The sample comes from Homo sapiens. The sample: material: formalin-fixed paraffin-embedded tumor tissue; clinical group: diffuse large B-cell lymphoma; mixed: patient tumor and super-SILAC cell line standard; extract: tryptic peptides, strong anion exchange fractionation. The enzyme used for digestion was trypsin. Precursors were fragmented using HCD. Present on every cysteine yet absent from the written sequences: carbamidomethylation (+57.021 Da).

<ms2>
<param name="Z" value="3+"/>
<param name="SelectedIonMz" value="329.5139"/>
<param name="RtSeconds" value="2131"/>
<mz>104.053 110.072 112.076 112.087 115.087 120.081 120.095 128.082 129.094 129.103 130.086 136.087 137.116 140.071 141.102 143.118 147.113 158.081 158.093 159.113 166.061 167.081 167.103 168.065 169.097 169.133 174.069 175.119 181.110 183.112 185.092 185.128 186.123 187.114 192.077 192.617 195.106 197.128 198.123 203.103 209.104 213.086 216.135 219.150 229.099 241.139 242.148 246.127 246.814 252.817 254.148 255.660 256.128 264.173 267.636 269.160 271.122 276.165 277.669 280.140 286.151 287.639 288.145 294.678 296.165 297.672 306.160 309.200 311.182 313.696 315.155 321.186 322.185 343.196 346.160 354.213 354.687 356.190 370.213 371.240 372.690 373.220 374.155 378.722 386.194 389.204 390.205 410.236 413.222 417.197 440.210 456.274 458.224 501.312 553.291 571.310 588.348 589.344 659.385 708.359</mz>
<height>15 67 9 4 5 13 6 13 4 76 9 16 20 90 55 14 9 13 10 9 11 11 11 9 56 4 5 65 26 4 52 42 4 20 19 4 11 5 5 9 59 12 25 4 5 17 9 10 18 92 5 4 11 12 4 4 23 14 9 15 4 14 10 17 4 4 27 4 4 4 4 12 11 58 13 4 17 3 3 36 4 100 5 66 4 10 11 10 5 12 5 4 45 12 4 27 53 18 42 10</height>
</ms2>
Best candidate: ETPASKPTR - very strong
Modified residues: none | Molecular formula: C41H71N13O15 | Calculated mass: 985.5193 Da | Intensity explained: 29% | Source protein: CapZ-interacting protein (RCSD1, Q6JBY9) | Species: Homo sapiens | Measured neutral mass: 985.520 Da | Residues whose order the peaks leave open: E1-T2
Marked peaks: {"imm R-NH3": 112.087, "y1-NH3+": 158.093, "y1+": 175.119, "y3++": 187.114, "a2+": 203.103, "b2-H2O+": 213.086, "y7+++": 252.817, "internal-PAS": 256.128, "y2+": 276.165, "y5++": 294.678, "y6-H2O++": 321.186, "b7++": 356.190, "y7-NH3++": 370.213, "y3+": 373.220, "y7++": 378.722, "y4+": 501.312, "y5+": 588.348, "y6+": 659.385}